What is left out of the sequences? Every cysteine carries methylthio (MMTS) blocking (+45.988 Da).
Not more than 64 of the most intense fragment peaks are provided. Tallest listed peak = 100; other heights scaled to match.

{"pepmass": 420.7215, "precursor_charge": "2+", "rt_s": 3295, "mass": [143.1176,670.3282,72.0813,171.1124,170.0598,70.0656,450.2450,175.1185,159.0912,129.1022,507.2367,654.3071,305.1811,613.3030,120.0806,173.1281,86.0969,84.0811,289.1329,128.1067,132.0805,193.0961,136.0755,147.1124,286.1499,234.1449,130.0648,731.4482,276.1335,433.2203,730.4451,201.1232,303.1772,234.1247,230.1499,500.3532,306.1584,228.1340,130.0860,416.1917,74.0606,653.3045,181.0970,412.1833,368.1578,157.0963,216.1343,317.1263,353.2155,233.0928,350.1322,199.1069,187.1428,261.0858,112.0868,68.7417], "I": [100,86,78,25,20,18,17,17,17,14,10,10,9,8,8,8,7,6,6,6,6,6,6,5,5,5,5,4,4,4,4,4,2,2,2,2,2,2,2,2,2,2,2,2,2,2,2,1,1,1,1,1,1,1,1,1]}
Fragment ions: 175.1185 y1+ +R, 303.1772 y2+ +Q, 450.2450 y3+ +F, 613.3030 y4+ +Y, 670.3282 y5+ +G, 171.1124 b2+ +AV, 228.1340 b3+ +G, 286.1499 y2-NH3+, 433.2203 y3-NH3+, 653.3045 y5-NH3+, 143.1176 a2+, 129.1022 int. VG-CO, 157.0963 int. VG, 276.1335 int. FQ, 368.1578 int. GYF, 72.0813 imm(V), 112.0868 imm(R-NH3), 120.0806 imm(F), 136.0755 imm(Y)
Best match: AVGYFQR, 99%
Modifications: none; Calculated monoisotopic mass: 839.4290 Da; Cleavages seen: 5 of 6; Protein's organism: Saccharomyces cerevisiae

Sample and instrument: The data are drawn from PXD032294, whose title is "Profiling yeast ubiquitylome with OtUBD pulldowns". The sample comes from Saccharomyces cerevisiae. The sample: material: whole cell lysate, affinity pulldown eluate; medium: YPD; time: mid-exponential phase. The proteins were cleaved with trypsin. Spectrometer: Q Exactive.